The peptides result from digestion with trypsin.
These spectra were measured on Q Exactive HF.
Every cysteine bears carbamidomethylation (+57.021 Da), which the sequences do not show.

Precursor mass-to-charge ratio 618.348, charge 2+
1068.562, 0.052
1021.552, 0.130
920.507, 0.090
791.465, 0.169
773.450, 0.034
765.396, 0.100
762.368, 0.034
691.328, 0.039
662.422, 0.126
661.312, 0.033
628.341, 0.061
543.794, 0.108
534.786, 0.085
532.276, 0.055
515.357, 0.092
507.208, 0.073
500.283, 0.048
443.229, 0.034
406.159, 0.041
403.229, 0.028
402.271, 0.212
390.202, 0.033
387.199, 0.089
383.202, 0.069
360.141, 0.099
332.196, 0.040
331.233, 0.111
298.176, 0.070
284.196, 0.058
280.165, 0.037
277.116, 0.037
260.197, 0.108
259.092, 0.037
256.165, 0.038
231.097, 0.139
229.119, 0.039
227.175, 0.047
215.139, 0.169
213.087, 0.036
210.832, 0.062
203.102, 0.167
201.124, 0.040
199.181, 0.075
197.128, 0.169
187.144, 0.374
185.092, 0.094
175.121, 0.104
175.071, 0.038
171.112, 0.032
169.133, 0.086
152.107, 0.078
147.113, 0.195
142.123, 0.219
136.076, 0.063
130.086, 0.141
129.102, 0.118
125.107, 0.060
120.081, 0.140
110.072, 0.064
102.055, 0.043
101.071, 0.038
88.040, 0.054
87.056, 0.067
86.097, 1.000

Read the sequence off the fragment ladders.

The precursor m/z of 618.348 at charge 2+ translates to a neutral mass of 1234.681 Da.

For the y series, read from the C-terminus and start from water plus a proton (19.018):
y1 147.113: +128.095 = K
y2 260.197: +113.084 = L/I
y3 331.233: +71.036 = A
y4 402.271: +71.038 = A
y5 515.357: +113.086 = L/I
y6 662.422: +147.065 = F
y7 791.465: +129.043 = E
y8 920.507: +129.042 = E
y9 1021.552: +101.045 = T
MH+ minus the last y ion: 214.14 = a gap that may be L/I + T (this step gives no order)

Result: <gap 214.14>TEEFLAALK, incomplete where a mass is shown. L = Leu or Ile.

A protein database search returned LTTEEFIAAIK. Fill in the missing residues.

Gap 214.14 -> LT (214.132)
Calculated mass 1234.681 Da; observed 1234.681 Da.

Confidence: near certain, 99%
Assigned peaks:
147.113  y1
260.197  y2
331.233  y3
402.271  y4
515.357  y5
662.422  y6
791.465  y7
920.507  y8
1021.552  y9
215.139  b2
129.102  y1-H2O
130.086  y1-NH3
773.450  y7-H2O
197.128  b2-H2O
298.176  b3-H2O
187.144  a2
185.092  internal TT-H2O
203.102  internal TT
213.087  internal TE-H2O
231.097  internal TE
256.165  internal IAA
259.092  internal EE
277.116  internal EF
332.196  internal FIA
360.141  internal TEE
390.202  internal EFI
403.229  internal FIAA
406.159  internal EEF
507.208  internal TEEF
86.097  immonium L/I
102.055  immonium E
120.081  immonium F